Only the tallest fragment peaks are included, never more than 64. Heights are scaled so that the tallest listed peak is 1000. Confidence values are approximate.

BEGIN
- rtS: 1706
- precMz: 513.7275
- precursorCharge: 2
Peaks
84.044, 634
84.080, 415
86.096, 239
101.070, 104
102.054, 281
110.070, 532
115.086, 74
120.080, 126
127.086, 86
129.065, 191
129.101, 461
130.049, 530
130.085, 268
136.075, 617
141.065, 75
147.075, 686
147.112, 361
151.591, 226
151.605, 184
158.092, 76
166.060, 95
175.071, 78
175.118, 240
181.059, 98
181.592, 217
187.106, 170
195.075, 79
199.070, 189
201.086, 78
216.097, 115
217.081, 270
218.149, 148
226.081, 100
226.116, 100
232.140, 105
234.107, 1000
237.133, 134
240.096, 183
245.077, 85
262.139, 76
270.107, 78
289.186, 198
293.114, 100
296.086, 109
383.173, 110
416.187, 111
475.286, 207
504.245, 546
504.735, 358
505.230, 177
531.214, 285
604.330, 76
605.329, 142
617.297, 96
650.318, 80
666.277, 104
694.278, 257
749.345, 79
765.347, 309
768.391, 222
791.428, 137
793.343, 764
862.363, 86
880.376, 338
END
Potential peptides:
- DSGRDYVSQ: 99%
Formula: C41H63N13O18
Matched intensity: 44%
Bond coverage: 5 of 8
Organism: Homo sapiens
Order not fixed by the main ion series: D1-R4
Fragment ions:
84.04  imm(Q-NH3)
101.07  imm(Q)
129.07  y1-H2O
130.05  y1-NH3
136.08  imm(Y)
147.08  y1
175.07  a2
216.10  y2-H2O
217.08  y2-NH3
234.11  y2
416.19  b4
531.21  b5
666.28  a6
694.28  b6
765.35  a7
793.34  b7
862.36  b8-H2O
880.38  b8

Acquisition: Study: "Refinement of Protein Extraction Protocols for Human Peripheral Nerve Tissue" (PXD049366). Sample source (organism): Homo sapiens. Experimental condition: material: sural nerve tissue, fresh frozen; extract: RIPA buffer then 8 M urea, Bullet Blender; dose: 10000 µg tissue. Digestion of the proteins employed trypsin. Instrument: Orbitrap Eclipse, HCD.